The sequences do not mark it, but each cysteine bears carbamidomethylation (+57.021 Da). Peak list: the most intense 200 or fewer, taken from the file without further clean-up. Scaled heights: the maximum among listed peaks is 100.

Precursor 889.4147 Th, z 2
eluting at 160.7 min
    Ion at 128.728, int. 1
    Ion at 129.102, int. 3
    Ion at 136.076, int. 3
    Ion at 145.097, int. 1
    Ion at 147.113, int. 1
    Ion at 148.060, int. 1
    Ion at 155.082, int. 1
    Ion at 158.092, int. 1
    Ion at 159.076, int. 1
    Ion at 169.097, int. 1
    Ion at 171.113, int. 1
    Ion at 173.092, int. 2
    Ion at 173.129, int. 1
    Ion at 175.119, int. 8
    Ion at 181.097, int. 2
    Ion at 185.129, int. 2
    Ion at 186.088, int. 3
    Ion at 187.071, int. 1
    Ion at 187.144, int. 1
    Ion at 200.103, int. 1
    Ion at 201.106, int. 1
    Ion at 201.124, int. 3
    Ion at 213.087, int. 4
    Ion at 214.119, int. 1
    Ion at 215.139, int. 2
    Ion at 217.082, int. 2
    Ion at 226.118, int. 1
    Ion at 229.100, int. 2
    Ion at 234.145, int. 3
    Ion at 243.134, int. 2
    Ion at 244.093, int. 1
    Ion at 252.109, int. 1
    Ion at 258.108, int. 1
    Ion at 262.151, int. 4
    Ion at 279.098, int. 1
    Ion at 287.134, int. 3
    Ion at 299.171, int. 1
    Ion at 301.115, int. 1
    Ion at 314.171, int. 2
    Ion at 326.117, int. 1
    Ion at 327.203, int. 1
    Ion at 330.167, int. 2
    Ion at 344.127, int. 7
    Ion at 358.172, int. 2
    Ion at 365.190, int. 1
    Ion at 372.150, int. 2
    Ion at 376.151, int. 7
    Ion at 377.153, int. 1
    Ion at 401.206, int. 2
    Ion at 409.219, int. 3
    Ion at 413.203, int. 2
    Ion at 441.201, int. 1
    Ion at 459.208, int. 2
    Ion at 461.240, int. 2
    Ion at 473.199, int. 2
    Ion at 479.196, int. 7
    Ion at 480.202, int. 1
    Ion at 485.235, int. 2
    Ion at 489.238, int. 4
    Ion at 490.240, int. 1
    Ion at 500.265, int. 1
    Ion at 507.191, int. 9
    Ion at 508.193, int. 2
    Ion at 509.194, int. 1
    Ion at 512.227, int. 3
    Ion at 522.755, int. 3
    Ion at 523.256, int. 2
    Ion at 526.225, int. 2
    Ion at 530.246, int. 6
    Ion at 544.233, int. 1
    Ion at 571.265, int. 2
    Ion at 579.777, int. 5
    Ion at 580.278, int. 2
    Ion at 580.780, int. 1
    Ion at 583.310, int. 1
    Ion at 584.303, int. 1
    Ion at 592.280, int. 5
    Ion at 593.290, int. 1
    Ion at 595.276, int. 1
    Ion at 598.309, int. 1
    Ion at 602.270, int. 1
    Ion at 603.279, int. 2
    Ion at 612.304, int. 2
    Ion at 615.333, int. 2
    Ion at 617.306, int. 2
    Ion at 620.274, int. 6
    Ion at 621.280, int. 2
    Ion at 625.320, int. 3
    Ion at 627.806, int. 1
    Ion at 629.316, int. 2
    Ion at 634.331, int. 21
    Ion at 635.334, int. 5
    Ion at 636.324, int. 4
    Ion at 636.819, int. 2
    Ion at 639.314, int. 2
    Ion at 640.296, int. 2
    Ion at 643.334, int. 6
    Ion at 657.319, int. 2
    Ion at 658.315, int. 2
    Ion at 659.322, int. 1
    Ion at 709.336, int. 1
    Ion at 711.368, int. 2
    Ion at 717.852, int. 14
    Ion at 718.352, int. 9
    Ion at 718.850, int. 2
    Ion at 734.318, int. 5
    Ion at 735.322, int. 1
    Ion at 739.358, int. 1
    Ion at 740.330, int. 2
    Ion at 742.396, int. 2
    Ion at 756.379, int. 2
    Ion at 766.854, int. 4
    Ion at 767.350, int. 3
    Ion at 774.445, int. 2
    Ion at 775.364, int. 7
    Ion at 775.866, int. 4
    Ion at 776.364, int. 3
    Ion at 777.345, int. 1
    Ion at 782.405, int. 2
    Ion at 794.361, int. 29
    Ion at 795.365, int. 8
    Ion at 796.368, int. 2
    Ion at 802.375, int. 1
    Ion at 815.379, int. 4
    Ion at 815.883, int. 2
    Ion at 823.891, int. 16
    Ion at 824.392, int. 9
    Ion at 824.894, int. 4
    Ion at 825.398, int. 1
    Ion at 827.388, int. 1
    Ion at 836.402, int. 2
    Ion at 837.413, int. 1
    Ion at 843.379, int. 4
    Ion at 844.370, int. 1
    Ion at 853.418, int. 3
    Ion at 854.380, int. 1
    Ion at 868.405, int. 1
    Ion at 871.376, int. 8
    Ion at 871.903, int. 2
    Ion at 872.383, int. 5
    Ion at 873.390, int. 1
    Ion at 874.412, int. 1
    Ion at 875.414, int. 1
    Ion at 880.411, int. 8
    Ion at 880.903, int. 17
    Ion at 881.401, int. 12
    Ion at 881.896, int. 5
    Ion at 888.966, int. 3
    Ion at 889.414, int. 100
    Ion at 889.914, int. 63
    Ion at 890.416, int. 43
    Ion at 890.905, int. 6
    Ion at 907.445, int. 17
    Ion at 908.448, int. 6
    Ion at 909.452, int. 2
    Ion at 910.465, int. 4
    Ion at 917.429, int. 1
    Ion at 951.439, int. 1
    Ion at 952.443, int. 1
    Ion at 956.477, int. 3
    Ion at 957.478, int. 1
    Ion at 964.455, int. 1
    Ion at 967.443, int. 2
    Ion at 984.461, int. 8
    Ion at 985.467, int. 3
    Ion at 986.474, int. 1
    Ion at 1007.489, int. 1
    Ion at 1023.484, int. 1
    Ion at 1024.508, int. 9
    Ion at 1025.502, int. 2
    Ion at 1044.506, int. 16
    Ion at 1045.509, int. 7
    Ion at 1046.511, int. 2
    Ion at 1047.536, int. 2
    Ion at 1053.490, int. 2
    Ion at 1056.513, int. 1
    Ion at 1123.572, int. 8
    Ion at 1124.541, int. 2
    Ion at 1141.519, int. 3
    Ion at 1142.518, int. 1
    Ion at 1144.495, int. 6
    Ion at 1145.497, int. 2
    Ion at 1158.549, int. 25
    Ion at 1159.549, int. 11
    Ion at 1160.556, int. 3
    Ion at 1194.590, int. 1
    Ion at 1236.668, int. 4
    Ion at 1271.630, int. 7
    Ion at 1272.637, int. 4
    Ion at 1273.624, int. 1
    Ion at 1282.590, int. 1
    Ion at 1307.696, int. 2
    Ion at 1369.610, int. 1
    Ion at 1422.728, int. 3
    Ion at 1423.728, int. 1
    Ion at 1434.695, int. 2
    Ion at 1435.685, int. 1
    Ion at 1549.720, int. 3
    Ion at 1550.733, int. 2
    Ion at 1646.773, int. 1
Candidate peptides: {"MPDYINHICPQFSR": "99%"}
Mods: only the fixed ones
Formula: C78H116N22O22S2
Calculated mass: 1776.8076 Da
Precursor mass error: +4.1 ppm
Intensity explained: 78%
Backbone bonds with an ion: 12 of 13
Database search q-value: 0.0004
Order taken from the database: P10-Q11
Fragment matches:
- 175.119: y1
- 262.151: y2
- 409.219: y3
- 634.331: y5
- 794.361: y6
- 907.445: y7
- 1044.506: y8
- 522.755: y8(2+)
- 1158.549: y9
- 579.777: y9(2+)
- 1271.630: y10
- 636.324: y10(2+)
- 1434.695: y11
- 717.852: y11(2+)
- 1549.720: y12
- 775.364: y12(2+)
- 1646.773: y13
- 823.891: y13(2+)
- 229.100: b2
- 344.127: b3
- 507.191: b4
- 620.274: b5
- 734.318: b6
- 871.376: b7
- 984.461: b8
- 1144.495: b9
- 1369.610: b11
- 158.092: y1-NH3
- 617.306: y5-NH3
- 1141.519: y9-NH3
- 571.265: y9-NH3(2+)
- 627.806: y10-NH3(2+)
- 709.336: y11-NH3(2+)
- 766.854: y12-NH3(2+)
- 815.379: y13-NH3(2+)
- 326.117: b3-H2O
- 602.270: b5-H2O
- 967.443: b8-NH3
- 201.106: a2
- 479.196: a4
- 592.280: a5
- 843.379: a7
- 880.411: precursor-H2O(2+)
- 880.903: precursor-NH3(2+)
- 889.414: precursor(2+)
- 213.087: int PD
- 226.118: int PQ
- 252.109: int NH
- 279.098: int DY
- 376.151: int PDY
- 489.238: int PDYI
- 603.279: int PDYIN
- 136.076: imm Y
- 377.153: int PDY isotope
- 480.202: a4 isotope
- 490.240: int PDYI isotope
- 508.193: b4 isotope
- 509.194: b4 2nd isotope
- 523.256: y8(2+) isotope
- 580.278: y9(2+) isotope
- 580.780: y9(2+) 2nd isotope
- 621.280: b5 isotope
- 635.334: y5 isotope
- 718.352: y11(2+) isotope
- 718.850: y11(2+) 2nd isotope
- 735.322: b6 isotope
- 767.350: y12-NH3(2+) isotope
- 775.866: y12(2+) isotope
- 776.364: y12(2+) 2nd isotope
- 795.365: y6 isotope
- 796.368: y6 2nd isotope
- 815.883: y13-NH3(2+) isotope
- 824.392: y13(2+) isotope
- 824.894: y13(2+) 2nd isotope
- 825.398: y13(2+) 3rd isotope
- 872.383: b7 isotope
- 873.390: b7 2nd isotope
- 881.401: precursor-NH3(2+) isotope
- 881.896: precursor-NH3(2+) 2nd isotope
- 889.914: precursor(2+) isotope
- 890.416: precursor(2+) 2nd isotope
- 908.448: y7 isotope
- 909.452: y7 2nd isotope
- 985.467: b8 isotope
- 986.474: b8 2nd isotope
- 1045.509: y8 isotope
- 1046.511: y8 2nd isotope
- 1142.518: y9-NH3 isotope
- 1145.497: b9 isotope
- 1159.549: y9 isotope
- 1160.556: y9 2nd isotope
- 1272.637: y10 isotope
- 1550.733: y12 isotope

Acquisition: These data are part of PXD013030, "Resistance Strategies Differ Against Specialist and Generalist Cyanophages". Experimental condition: organism: Synechococcus; treatment: cyanophage infection. The digesting enzyme was trypsin. The peptide ions were fragmented by HCD; the mass spectrometer was Q Exactive.